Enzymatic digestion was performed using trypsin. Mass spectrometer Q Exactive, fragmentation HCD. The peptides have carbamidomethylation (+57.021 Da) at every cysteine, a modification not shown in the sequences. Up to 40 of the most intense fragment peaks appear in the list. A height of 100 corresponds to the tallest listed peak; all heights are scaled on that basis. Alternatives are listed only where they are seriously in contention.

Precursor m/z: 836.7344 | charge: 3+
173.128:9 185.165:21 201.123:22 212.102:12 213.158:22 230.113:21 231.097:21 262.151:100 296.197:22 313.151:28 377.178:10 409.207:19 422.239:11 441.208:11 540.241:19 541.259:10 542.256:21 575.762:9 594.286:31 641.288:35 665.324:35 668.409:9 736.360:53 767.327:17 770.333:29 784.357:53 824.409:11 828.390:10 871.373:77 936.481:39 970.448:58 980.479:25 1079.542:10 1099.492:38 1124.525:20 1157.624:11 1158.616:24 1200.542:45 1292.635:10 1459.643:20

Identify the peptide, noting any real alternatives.
IDQGQQNPVVTQTEVTETYDSR
Estimated confidence: firm
Other possibilities: none

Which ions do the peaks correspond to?
a2+ (201.12), internal-NP (212.10), internal-TQ (230.11), internal-TE (231.10), y2+ (262.15), internal-PVV (296.20), y3+ (377.18), y4+ (540.24), b5+ (542.26), y5+ (641.29), b7-NH3+ (767.33), y6+ (770.33), b7+ (784.36), y7+ (871.37), y8+ (970.45), b9+ (980.48), b10+ (1079.54), y9+ (1099.49), y10+ (1200.54)